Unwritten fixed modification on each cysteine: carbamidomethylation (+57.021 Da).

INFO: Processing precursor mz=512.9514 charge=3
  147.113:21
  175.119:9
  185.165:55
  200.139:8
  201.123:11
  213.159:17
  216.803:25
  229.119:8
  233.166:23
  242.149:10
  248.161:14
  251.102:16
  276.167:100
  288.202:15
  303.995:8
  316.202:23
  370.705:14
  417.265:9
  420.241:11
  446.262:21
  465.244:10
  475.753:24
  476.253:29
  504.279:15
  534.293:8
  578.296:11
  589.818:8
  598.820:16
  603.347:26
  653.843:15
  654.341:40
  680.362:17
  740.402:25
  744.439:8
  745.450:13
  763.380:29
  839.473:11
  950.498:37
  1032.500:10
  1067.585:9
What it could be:
  VLQELDVHVLDTR | confident, 99%
Modified residues: none
Formula: C67H113N19O22
Calculated monoisotopic mass: 1535.8308 Da
Precursor mass error: +1.0 ppm
Share of listed intensity explained: 56%
Cleavages seen: 9 of 12
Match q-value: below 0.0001
Species: Bos taurus
Neutral mass: 1535.832 Da
Identified fragments: 175.119 y1; 185.165 a2; 201.123 int. LD-CO; 213.159 b2; 229.119 int. LD; 242.149 int. LQ; 276.167 y2; 370.705 y6++; 420.241 y7++; 465.244 int. LDVH; 504.279 y4; 534.293 y9++; 589.818 y10-H2O++; 598.820 y10++; 603.347 y5; 653.843 y11-H2O++; 654.341 y11-NH3++; 680.362 b6-H2O; 740.402 y6; 839.473 y7; 1067.585 y9

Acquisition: Species sampled: Bos taurus. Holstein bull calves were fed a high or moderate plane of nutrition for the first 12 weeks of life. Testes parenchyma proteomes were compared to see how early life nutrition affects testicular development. The sample was digested using trypsin. Spectra were recorded on Q Exactive using HCD fragmentation.